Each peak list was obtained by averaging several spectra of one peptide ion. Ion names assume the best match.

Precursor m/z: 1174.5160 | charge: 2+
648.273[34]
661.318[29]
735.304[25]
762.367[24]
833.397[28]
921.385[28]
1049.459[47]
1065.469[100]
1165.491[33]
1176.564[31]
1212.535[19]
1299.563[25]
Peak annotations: 661.318 = y(6), 762.367 = y(7) +T, 833.397 = y(8) +A, 1212.535 = y(11) +YSE, 1065.469 = y(20)^2, 648.273 = b(7), 735.304 = b(8) +S, 921.385 = b(9) +W, 1165.491 = precursor-H2O^2
Candidate sequences:
1) MSPAGGFSWQSYSEATNSLDGR, probable
PTMs: none
Molecular formula: C100H146N28O36S
Monoisotopic mass: 2347.0175 Da
Share of listed intensity explained: 76%
Cleavages seen: 8 of 21
Order taken from the database: M1-S2, P3-F7, Q10-S11, Y12-E14, N17-R22

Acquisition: The sample originates from Zea mays. Fragmentation used: CID.